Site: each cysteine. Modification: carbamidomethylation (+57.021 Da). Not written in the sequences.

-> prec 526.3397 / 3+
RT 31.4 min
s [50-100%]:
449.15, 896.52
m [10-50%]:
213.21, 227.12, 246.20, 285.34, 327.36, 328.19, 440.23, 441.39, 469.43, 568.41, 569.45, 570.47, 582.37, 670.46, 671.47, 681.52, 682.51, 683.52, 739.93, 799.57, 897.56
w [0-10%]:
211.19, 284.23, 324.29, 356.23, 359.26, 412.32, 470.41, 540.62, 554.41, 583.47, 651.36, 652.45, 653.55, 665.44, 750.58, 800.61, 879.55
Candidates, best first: {"VLGKGLLPETPLIVK": "secure"}
Bond coverage: 9 of 14
From protein: Large ribosomal subunit protein uL15 (rpl-27a, Q9BKU5)
Observed mass: 1575.997 Da
Matched peaks:
246.20,y(2)
359.26,y(3)
569.45,y(5)
670.46,y(6)
799.57,y(7)
896.52,y(8)
449.15,y(8)^2
739.93,y(14)^2
213.21,b(2)
568.41,b(6)
681.52,b(7)
750.58,a(8)
653.55,y(6)-NH3 or a(7)
570.47,y(5)+i
671.47,y(6)+i
682.51,b(7)+i
800.61,y(7)+i
897.56,y(8)+i

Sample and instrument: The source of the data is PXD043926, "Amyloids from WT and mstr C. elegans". Material from Caenorhabditis elegans was analysed. Young adult worms homogenized in NP-40 lysis buffer, Benzonase-treated; insoluble pellet washed, amyloids recovered in water washes and salted out with 200 mM NaCl; trypsin and chymotrypsin digestion; Orbitrap Fusion Lumos LC-MS/MS. Conditions of this sample: strain: N2; genotype: wild type; material: whole worms; time: young adult; extract: amyloid enrichment (water-recovered, NaCl-precipitated insoluble fraction). The proteins were cleaved with trypsin. The mass spectrometer used was Orbitrap Fusion Lumos, with HCD as the fragmentation method. Fragments were measured at unit resolution, so match them within 0.5 m/z.